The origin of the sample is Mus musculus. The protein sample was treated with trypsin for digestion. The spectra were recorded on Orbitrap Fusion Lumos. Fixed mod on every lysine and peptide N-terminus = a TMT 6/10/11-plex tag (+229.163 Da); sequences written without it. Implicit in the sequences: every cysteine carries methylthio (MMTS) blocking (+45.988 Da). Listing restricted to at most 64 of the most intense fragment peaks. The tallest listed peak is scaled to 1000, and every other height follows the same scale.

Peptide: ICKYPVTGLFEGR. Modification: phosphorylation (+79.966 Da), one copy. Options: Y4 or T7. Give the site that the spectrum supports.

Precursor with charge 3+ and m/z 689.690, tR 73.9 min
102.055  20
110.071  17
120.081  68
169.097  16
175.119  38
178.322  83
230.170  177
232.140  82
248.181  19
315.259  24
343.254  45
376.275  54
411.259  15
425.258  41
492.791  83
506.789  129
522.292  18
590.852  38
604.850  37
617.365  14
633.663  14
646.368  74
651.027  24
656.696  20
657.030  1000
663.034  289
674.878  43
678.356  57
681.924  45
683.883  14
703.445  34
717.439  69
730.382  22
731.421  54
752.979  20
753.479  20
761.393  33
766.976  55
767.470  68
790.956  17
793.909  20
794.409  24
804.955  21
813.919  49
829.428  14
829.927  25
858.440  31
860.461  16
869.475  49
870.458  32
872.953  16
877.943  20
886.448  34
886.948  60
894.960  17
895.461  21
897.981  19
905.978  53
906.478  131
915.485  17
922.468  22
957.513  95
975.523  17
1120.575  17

Ion evidence (b4^2 at 506.789 and b6^2 at 604.850) fits T7, not Y4. The modification is placed on T7, which gives ICKYPVT[+79.9663]GLFEGR.

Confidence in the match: 99%
Assigned peaks: {"657.030": "p-98^3", "230.170": "cleaved tag", "506.789": "b4^2", "957.513": "y9-98", "232.140": "y2", "646.368": "b7-98^2", "120.081": "immonium F", "678.356": "y6", "731.421": "b9-98^2", "869.475": "b11-98^2", "813.919": "y12-98^2", "343.254": "b1", "674.878": "b8-98^2", "425.258": "b3^2", "175.119": "y1", "604.850": "b6^2", "761.393": "y7-98", "315.259": "a1", "804.955": "b10-98^2", "102.055": "immonium E", "897.981": "b12-98^2", "1120.575": "y10-98", "860.461": "y8-98"}